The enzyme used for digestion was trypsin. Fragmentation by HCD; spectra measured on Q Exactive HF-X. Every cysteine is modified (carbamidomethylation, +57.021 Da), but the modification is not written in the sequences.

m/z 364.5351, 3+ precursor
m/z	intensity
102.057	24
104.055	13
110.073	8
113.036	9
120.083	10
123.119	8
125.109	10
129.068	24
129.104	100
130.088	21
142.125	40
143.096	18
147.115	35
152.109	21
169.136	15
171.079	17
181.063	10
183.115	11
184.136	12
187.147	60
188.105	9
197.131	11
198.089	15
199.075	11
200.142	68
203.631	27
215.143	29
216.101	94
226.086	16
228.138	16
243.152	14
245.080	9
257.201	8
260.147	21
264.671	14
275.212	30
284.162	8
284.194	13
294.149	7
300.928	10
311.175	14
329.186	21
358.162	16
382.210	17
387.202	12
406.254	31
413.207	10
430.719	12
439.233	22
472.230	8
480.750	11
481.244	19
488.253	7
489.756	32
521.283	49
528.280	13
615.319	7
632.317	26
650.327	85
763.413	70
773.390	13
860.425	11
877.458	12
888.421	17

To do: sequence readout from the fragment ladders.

For precursor m/z 364.5351 and charge 3+: neutral mass 1090.583 Da.

y ladder (C-terminus first), start = water + proton (19.018):
y1 147.115: +128.097 = K
y2 275.212: +128.097 = K
y3 406.254: +131.042 = M
y4 521.283: +115.029 = D
y5 650.327: +129.044 = E
y6 763.413: +113.086 = L/I
y7 877.458: +114.045 = N
Intact peptide (MH+) less the final y ion: 214.13 = a gap that fits L/I + T (order open)

Stepping through the b ions from the N-terminus, beginning from a proton (1.007):
b2 215.143: +214.136 = a gap that fits L/I + T (order open)
b3 329.186: +114.043 = N

These steps get as far as [gap 214.136]NLEDMKK, leaving the gaps open. L = Leu or Ile.

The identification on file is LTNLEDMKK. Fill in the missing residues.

Gap 214.136 -> LT (214.132)
Whole peptide: calculated 1090.569 Da, measured 1090.583.

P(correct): 99%
Identified fragments:
ion	m/z
Imm-E	102.057
Imm-M	104.055
y1-H2O	129.104
y1-NH3	130.088
y1	147.115
a2	187.147
int(TN-CO)	188.105
b2-H2O	197.131
int(TN-H2O)	198.089
int(NL-CO)	200.142
y3++	203.631
b2	215.143
int(TN)	216.101
int(NL)	228.138
int(ED)	245.080
y2-H2O	257.201
int(MK)	260.147
y2	275.212
b3-H2O	311.175
b3	329.186
y6++	382.210
y3	406.254
y7-NH3++	430.719
y7++	439.233
y8-H2O++	480.750
y8-NH3++	481.244
y8++	489.756
y4	521.283
y5-H2O	632.317
y5	650.327
y6	763.413
y7-NH3	860.425
y7	877.458